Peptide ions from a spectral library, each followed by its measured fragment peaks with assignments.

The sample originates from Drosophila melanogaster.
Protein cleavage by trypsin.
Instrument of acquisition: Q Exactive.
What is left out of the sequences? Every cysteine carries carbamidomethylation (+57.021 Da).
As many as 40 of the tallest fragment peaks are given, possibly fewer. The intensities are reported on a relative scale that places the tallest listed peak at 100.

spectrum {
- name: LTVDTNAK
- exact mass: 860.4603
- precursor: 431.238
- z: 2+
142.122 <3>
147.112 <5> [y1+]
157.134 <3>
175.119 <15>
181.097 <6>
183.113 <7>
185.128 <3>
187.144 <6> [a2+]
191.082 <11>
201.087 <4>
201.123 <8> [y2-NH3+]
209.092 <3>
215.139 <3> [b2+]
219.117 <5>
247.112 <3>
248.161 <6>
257.197 <5>
260.197 <3>
272.171 <100>
285.156 <3>
298.140 <4>
315.167 <3> [y3-NH3+]
356.128 <21>
362.140 <5>
387.197 <3>
413.193 <4>
427.199 <5>
433.241 <5> [y4+]
460.276 <3>
474.266 <5>
506.225 <6>
518.257 <11>
548.266 <5> [y5+]
631.340 <7>
633.298 <4>
644.342 <3>
647.334 <10> [y6+]
660.349 <4>
748.384 <4> [y7+]
749.387 <7>
}
Confidence: 99%

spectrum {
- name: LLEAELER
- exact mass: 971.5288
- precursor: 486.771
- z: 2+
102.055 <6> [Imm-E]
120.081 <6>
129.102 <3>
136.075 <8>
157.134 <5>
173.093 <9> [internal EA-CO]
173.128 <3>
175.119 <26> [y1+]
185.165 <3>
197.128 <2>
199.180 <78> [a2+]
201.087 <12> [internal EA]
201.124 <3>
215.139 <24> [internal LE-CO]
227.176 <23> [b2+]
243.134 <27> [internal LE]
317.192 <3>
338.181 <7>
385.210 <4>
402.246 <4>
417.243 <9> [y3+]
430.277 <23>
444.292 <3>
507.266 <4>
531.285 <3>
543.358 <20>
546.286 <10> [y4+]
559.318 <11>
617.320 <46> [y5+]
656.441 <3>
658.388 <12>
728.352 <14> [y6-H2O+]
731.403 <43>
743.476 <13>
746.367 <100> [y6+]
771.467 <11>
786.353 <11>
857.401 <3>
859.445 <5> [y7+]
860.454 <32>
}
Confidence: 99%

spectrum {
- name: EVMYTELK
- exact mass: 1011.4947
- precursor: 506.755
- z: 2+
102.054 <14> [a1+]
104.053 <76> [Imm-M]
110.071 <9>
120.081 <13>
129.102 <25> [y1-H2O+]
130.086 <16> [y1-NH3+]
133.043 <6>
136.075 <76> [Imm-Y]
138.091 <10>
147.113 <25> [y1+]
156.102 <6>
175.119 <11>
183.112 <76>
185.165 <18>
187.107 <11>
201.123 <100> [a2+]
217.137 <6>
229.118 <19> [b2+]
231.098 <25> [internal TE]
247.108 <11>
260.196 <52> [y2+]
267.116 <20> [internal MY-CO]
295.111 <6> [internal MY]
342.147 <13> [b3-H2O+]
344.181 <5> [internal TEL]
371.227 <19> [y3-H2O+]
376.151 <17> [internal YTE-H2O]
389.238 <5> [y3+]
394.160 <10> [internal YTE]
421.206 <7>
490.288 <81> [y4+]
635.337 <7> [y5-H2O+]
636.334 <11>
653.348 <72> [y5+]
767.369 <13> [y6-NH3+]
784.388 <62> [y6+]
797.344 <5>
801.455 <10>
872.448 <5>
884.467 <5>
}
Confidence: 99%

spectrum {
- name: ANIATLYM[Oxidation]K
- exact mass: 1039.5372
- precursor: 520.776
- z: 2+
129.102 <5> [y1-H2O+]
136.075 <6> [Imm-Y]
141.066 <16>
158.093 <7> [a2+]
167.055 <5>
169.061 <24> [b2-NH3+]
186.087 <100> [b2+]
200.139 <8>
215.139 <3> [internal TL]
230.082 <3>
230.150 <6> [y2-CH4SO+]
254.150 <20>
268.165 <6>
271.177 <5> [a3+]
280.165 <4>
282.142 <4> [b3-NH3+]
294.148 <19> [y2+]
299.062 <15>
299.170 <16> [b3+]
301.059 <7>
311.105 <7> [internal YM[Oxidation]]
325.186 <8>
344.976 <3>
353.184 <3> [b4-NH3+]
393.212 <17> [y3-CH4SO+]
457.211 <27> [y3+]
503.757 <4>
506.295 <4> [y4-CH4SO+]
570.294 <10> [y4+]
599.117 <21>
607.346 <20> [y5-CH4SO+]
660.368 <3>
671.341 <32> [y5+]
678.380 <34> [y6-CH4SO+]
724.367 <6> [y6-H2O+]
742.378 <49> [y6+]
791.459 <8> [y7-CH4SO+]
792.470 <14>
855.468 <4> [y7+]
856.469 <13>
}
Confidence: 99%